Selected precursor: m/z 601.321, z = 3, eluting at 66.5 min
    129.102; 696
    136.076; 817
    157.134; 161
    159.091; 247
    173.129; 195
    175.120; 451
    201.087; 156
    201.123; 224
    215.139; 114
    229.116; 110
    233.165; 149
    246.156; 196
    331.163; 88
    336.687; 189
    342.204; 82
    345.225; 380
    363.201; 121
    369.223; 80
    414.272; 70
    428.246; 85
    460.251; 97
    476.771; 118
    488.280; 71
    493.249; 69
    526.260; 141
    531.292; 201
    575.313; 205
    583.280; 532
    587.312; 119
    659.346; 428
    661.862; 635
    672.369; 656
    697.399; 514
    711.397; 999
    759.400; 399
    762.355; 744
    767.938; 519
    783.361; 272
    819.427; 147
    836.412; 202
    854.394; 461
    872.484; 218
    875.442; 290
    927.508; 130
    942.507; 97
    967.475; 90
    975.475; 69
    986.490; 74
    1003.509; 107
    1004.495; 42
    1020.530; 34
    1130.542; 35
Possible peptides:
#1 LTKEDLVQICGAADGIR, probability 0.99
Modifications: none
Molecular formula: C76H132N22O26S
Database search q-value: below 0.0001
Neutral mass: 1800.941 Da
Order not fixed by the main ion series: L1-T2, K3-D5, L6-V7, G11-A12, G15-I16
Peaks accounted for: [(175.12, "y1"), (215.14, "b2"), (345.23, "y3"), (460.25, "y4"), (493.25, "y10-H2O(2+)"), (531.29, "y5"), (587.31, "b5"), (659.35, "y7"), (762.36, "y8"), (836.41, "y16-NH3(2+)"), (875.44, "y9"), (927.51, "b8"), (1003.51, "y10")]

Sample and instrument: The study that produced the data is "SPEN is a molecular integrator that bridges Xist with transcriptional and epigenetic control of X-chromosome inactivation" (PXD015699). Species sampled: Mus musculus. The sample: material: nuclear extract; extract: GFP-trap immunoprecipitate. The enzyme used for digestion was trypsin. Instrument: Q Exactive HF-X, HCD.